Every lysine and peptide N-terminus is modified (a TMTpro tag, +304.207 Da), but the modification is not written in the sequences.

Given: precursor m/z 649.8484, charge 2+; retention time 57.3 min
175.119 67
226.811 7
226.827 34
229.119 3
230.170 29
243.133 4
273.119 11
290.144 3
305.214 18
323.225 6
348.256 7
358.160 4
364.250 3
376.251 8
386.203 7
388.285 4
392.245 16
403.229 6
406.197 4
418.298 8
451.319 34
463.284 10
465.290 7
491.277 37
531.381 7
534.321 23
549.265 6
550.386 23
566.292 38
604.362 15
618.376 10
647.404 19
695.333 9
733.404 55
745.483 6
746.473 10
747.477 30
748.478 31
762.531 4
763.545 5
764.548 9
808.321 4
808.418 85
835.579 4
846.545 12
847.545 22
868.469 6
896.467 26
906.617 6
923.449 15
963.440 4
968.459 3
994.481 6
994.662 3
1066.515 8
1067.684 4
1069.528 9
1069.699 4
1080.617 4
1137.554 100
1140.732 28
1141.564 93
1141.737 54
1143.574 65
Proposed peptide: ADIEYLDR, firm
Mods: only the fixed ones; Elemental formula: C51[13C]7H92N12[15N]2O19; Calculated monoisotopic mass: 1297.6839 Da; Precursor error: -1.2 ppm; Bonds covered: 7 of 7; Source protein: Ribonuclease G (cafA, Q6MGS1); Protein's organism: Bdellovibrio bacteriovorus
Annotation: 175.119 (y1), 290.144 (y2), 403.229 (y3), 566.292 (y4), 695.333 (y5), 808.418 (y6), 923.449 (y7), 376.251 (b1), 491.277 (b2), 604.362 (b3), 733.404 (b4), 896.467 (b5), 273.119 (y2-17), 386.203 (y3-17), 549.265 (y4-17), 348.256 (a1), 463.284 (a2), 868.469 (a5), 358.160 (internal DIE), 406.197 (internal IEY), 305.214 (intact tag)

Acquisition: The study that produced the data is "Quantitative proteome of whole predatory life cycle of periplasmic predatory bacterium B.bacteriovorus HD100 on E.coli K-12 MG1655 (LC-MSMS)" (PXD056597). Species: Bdellovibrio bacteriovorus HD100. Sample conditions: strain: HD100 and K-12 MG1655; material: cell pellet; genotype: wild type; medium: Ca/HEPES buffer. The peptides result from digestion with trypsin. The data come from Orbitrap Fusion Lumos.